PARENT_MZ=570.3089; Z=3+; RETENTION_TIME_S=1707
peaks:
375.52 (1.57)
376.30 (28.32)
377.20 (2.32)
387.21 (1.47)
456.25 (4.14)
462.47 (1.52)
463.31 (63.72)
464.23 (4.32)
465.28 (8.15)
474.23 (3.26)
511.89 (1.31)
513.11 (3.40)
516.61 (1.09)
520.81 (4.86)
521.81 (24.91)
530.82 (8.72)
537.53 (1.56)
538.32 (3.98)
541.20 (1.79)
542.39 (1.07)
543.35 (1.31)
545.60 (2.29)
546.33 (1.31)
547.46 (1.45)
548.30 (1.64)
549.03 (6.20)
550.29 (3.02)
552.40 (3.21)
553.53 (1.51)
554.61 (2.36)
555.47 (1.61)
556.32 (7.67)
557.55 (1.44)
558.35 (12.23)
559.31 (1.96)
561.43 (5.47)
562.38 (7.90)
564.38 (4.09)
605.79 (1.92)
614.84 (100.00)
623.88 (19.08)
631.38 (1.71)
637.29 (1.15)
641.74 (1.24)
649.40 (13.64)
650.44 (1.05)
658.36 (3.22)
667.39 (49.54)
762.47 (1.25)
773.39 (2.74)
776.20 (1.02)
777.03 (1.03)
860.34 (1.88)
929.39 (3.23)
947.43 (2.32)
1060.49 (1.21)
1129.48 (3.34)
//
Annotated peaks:
| m/z | ion |
|---|---|
| 463.31 | y2 +SK(tmt) |
| 562.38 | y3 +V |
| 649.40 | y4 +S |
| 762.47 | y5 +L |
| 773.39 | b6 |
| 947.43 | b8 +SS |
| 1060.49 | b9 +L |
| 631.38 | y4-H2O |
| 929.39 | b8-H2O |
Rank 1: (tmt)-GDQGGESSLSVSK(tmt)
Certainty: very likely, 90%
Next best: none close
Molecular formula: C65[13C]8H123N17[15N]2O27
Theoretical neutral mass: 1707.9045 Da
Precursor error: +0.2 ppm
Bonds covered: 5 of 12
Source protein: Semaphorin-7A (SEMA7A, O75326)
Residues: 268-280
Species: Homo sapiens

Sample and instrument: The sample was obtained from Homo sapiens. Experimental condition: run type: fraction series; strain: Jurkat; material: cells; health: T-cell acute lymphoblastic leukemia cell line; time: 4 hours; tmt channels: vehicle (DMSO) x3, ALV1 1 µM, ALV2 1 µM; fraction: 3. For digestion, trypsin was used. Which instrument and fragmentation? Orbitrap Fusion Lumos and CID.